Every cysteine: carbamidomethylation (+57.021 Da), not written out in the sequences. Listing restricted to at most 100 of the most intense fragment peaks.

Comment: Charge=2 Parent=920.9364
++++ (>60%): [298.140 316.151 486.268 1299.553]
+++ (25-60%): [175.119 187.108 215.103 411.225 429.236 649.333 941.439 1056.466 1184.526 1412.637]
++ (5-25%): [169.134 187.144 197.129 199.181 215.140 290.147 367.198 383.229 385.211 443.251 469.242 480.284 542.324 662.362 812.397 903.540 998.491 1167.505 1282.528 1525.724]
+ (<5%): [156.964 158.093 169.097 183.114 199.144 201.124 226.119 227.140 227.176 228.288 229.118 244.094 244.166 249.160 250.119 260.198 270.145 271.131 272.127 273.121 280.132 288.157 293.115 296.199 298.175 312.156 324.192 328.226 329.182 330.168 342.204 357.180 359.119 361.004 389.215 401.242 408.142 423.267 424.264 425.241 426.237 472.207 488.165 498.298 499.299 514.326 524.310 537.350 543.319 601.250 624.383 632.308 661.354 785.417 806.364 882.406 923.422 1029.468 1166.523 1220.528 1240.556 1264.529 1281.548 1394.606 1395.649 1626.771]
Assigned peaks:
y1	175.119
y2	290.147
y3	389.215
y4	486.268
y5	649.333
y6	812.397
y7	941.439
y8	1056.466
y9	1184.526
y10	1299.553
y11	1412.637
y12	1525.724
y13	1626.771
b2	215.103
b3	316.151
b4	429.236
b5	542.324
b9	1029.468
y1-NH3	158.093
y2-NH3	273.121
y4-NH3	469.242
y5-NH3	632.308
y7-H2O	923.422
y9-H2O	1166.523
y9-NH3	1167.505
y10-H2O	1281.548
y10-NH3	1282.528
b3-H2O	298.140
b4-H2O	411.225
b5-H2O	524.310
a2	187.108
a3	288.157
a4	401.242
a5	514.326
int(PV-CO)	169.134
int(VT-H2O)	183.114
int(TL-CO)	187.144
int(PV)	197.129
int(LI-CO)	199.181
int(VT)	201.124
int(TL)	215.140
int(LI)	227.176
int(ID)	229.118
int(DQ)	244.094
int(EY)	293.115
int(PVD)	312.156
int(TLI)	328.226
int(LID)	342.204
int(IDQ)	357.180
int(DQD)	359.119
int(DEY)	408.142
int(TLID)	443.251
int(IDQD)	472.207
int(DQDE)	488.165
Interpretation: DVTLIDQDEYYPVDR [0.99]
Modified residues: none
Calculated mass: 1839.8527 Da
Matched intensity: 87%
Protein: Vitellogenin domain-containing protein (101743290, A0A8R2M810)
Protein's organism: Bombyx mori
Measured neutral mass: 1839.858 Da
Order not fixed by the main ion series: D1-V2

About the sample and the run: Species sampled: Bombyx mori. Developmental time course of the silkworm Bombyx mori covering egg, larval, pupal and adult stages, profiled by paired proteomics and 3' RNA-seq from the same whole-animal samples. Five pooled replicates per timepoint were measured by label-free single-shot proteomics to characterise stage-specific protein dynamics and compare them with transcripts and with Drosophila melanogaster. Sample details: material: whole animal; time: pupa, day 3 post-pupation; stage: pupa. Digest: trypsin. Spectra were recorded on Orbitrap Exploris 480 using HCD fragmentation.